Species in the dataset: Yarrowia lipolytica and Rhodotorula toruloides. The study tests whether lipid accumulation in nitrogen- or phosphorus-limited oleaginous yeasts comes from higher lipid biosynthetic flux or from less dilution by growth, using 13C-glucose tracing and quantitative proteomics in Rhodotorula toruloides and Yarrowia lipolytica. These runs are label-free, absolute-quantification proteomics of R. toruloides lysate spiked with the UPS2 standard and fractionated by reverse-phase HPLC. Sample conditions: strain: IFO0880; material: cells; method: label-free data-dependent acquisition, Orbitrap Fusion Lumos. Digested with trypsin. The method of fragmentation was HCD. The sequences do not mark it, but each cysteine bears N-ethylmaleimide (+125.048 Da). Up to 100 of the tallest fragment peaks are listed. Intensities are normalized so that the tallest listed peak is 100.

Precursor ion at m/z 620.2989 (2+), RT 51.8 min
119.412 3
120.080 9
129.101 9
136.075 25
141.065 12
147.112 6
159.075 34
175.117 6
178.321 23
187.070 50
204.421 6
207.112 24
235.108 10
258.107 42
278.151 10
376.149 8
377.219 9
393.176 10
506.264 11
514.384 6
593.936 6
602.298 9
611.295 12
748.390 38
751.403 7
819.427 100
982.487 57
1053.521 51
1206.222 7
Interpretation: GEAYAEIEVMK
Assignment confidence: high
Formula: C54H86N12O19S; Calculated mass: 1238.5853 Da; Backbone bonds with an ion: 8 of 10; Precursor neutral mass: 1238.583 Da; Order taken from the database: G1-E2, E6-I7
Marked peaks: y1 147.112, y2 278.151, y3 377.219, y4 506.264, y6 748.390, y7 819.427, y8 982.487, y9 1053.521, b2 187.070, b3 258.107, y1-H2O 129.101, a2 159.075, parent-H2O++ 611.295, int(AY-CO) 207.112, int(AY) 235.108, imm(Y) 136.075